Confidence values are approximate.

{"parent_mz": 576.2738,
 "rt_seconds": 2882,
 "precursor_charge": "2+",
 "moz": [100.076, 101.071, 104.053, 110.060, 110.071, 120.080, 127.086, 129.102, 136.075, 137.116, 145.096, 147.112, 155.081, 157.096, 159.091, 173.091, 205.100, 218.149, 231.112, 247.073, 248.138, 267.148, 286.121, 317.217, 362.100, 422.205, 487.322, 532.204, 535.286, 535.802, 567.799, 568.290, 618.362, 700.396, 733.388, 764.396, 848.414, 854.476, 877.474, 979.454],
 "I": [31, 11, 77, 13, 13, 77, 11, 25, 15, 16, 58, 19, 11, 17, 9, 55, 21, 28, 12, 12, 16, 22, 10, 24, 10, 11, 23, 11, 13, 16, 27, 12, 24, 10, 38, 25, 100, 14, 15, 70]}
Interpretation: ATMDDMGLVAK
Confidence: high, 99%
PTMs: none; Calculated mass: 1150.5362 Da; Explained intensity: 57%; Organism: Homo sapiens; Observed mass: 1150.533 Da; Order not fixed by the main ion series: A1-T2, G7-L8
Fragment ions: 147.112 is y1; 218.149 is y2; 317.217 is y3; 487.322 is y5; 618.362 is y6; 733.388 is y7; 848.414 is y8; 979.454 is y9; 173.091 is b2; 129.102 is y1-H2O; 155.081 is b2-H2O; 286.121 is b3-H2O; 145.096 is a2; 247.073 is internal MD; 362.100 is internal MDD; 104.053 is immonium M

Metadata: organism=Homo sapiens. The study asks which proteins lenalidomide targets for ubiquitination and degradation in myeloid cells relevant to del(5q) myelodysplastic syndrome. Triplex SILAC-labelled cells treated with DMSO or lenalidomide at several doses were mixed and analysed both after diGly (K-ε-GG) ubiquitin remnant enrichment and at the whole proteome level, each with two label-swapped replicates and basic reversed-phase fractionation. The peptides result from digestion with trypsin. Precursor fragmentation: HCD.